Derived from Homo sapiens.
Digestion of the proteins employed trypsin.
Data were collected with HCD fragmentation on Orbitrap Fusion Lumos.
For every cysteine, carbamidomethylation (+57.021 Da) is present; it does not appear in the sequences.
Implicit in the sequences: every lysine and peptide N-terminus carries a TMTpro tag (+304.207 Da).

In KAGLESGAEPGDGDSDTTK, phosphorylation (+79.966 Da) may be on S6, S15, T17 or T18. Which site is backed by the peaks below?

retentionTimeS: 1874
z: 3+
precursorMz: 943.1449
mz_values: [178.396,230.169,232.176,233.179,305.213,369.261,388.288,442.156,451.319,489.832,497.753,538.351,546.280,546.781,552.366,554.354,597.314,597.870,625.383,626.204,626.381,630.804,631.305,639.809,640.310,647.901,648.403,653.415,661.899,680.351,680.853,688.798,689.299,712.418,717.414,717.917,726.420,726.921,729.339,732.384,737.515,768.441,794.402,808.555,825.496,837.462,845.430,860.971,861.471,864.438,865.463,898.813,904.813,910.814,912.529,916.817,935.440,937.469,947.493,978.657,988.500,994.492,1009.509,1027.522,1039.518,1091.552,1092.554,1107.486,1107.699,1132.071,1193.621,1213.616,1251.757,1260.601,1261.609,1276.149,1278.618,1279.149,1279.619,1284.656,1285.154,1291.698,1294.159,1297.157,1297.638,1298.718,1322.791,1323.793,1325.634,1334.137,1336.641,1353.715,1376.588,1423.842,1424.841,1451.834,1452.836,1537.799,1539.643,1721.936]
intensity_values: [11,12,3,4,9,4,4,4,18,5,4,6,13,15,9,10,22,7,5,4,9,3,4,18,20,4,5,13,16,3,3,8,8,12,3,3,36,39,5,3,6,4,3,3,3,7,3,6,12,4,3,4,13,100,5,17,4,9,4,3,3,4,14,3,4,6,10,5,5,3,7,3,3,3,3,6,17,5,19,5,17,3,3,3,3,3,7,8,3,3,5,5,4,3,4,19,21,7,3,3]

The signal assigned to y3 at 653.415 and y4 at 768.441 is compatible with S15 and not with T17. Modification at S15 explains y2 at 552.366, y3 at 653.415 and y4 at 768.441; modification at T18 does not. When tested against b8^2 at 661.899, b9^2 at 726.420 and b9 at 1451.834, the placement at S15 holds and the placement at S6 does not. KAGLESGAEPGDGDS[Phospho]DTTK, modified at S15.

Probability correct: 99%
Labelled peaks:
tag ion	305.213
b1^2	369.261
int(PGDGD)	442.156
y1	451.319
b4^2	489.832
y2	552.366
b5^2	554.354
b6^2	597.870
b7^2	626.381
y10-H3PO4^2	639.809
y10-H3PO4^2 iso1	640.310
y3	653.415
b8^2	661.899
y10^2	688.798
y10^2 iso1	689.299
b9-H2O^2	717.414
b9-H2O^2 iso1	717.917
b9^2	726.420
b9^2 iso1	726.921
b1	737.515
y4	768.441
b2	808.555
y5-H3PO4	837.462
b12^2	860.971
b12^2 iso1	861.471
y5	935.440
p-NH3^3	937.469
b4	978.657
y7-H3PO4	1009.509
y7	1107.486
b5	1107.699
b7	1251.757
y10-H3PO4	1278.618
y10-H3PO4 iso1	1279.619
b8	1322.791
b8 iso1	1323.793
y10	1376.588
a9	1423.842
a9 iso1	1424.841
b9	1451.834
b9 iso1	1452.836